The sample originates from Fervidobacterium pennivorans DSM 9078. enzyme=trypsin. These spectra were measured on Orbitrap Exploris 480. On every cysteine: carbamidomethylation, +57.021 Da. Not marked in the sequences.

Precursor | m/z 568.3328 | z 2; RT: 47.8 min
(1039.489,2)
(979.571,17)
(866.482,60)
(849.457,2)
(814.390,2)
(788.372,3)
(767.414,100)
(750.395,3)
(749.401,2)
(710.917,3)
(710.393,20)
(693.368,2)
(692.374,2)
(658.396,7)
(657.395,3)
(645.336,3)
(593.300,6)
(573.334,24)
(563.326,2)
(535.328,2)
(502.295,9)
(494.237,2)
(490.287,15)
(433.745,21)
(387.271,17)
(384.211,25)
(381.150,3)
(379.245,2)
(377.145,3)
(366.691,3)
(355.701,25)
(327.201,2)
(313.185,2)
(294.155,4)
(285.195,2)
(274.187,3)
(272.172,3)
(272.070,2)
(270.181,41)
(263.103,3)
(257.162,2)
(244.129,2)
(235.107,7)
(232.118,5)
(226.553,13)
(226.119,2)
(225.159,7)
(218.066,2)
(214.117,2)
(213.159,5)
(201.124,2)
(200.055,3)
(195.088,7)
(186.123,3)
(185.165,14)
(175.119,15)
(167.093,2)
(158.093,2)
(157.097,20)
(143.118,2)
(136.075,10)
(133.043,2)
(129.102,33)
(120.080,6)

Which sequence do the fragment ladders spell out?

With m/z 568.3328 and charge 2+, the precursor has a neutral mass of 1134.651 Da.

y series, C-terminal residue first, counted from water plus a proton (19.018):
y1 175.119: +156.101 = R
y2 274.187: +99.068 = V
y3 387.271: +113.084 = L/I
y4 502.295: +115.024 = D
y5 573.334: +71.039 = A
y6 710.393: +137.059 = H
y7 767.414: +57.021 = G
y8 866.482: +99.068 = V
y9 979.571: +113.089 = L/I
From: last y ion; to: whole peptide (MH+); difference: 156.09 = possibly R, or G + V

Start at 1.007 (a proton) and follow the b series from the N-terminus:
b 157.097: +156.090 = possibly R, or G + V
b 270.181: +113.084 = L/I
b 563.326: +293.145 = possibly H + R

That gives [gap 156.090]LVGHADLVR; these steps do not settle the rest. Any L could be I.

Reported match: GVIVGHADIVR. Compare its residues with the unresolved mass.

Gap 156.090 -> GV (156.090)
The whole peptide comes to 1134.651 Da, against 1134.651 measured.

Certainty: almost certain
Peak identities: {"129.102": "a2", "157.097": "b2", "158.093": "y1-NH3", "167.093": "internal-GH-CO", "175.119": "y1", "185.165": "internal-VI-CO", "195.088": "internal-GH", "213.159": "internal-VI", "257.162": "y2-NH3", "270.181": "b3", "274.187": "y2", "294.155": "internal-VGH", "355.701": "y6^2", "381.150": "internal-GHAD", "384.211": "y7^2", "387.271": "y3", "433.745": "y8^2", "490.287": "y9^2", "502.295": "y4", "563.326": "b6", "573.334": "y5", "693.368": "y6-NH3", "710.393": "y6", "750.395": "y7-NH3", "767.414": "y7", "849.457": "y8-NH3", "866.482": "y8", "979.571": "y9"}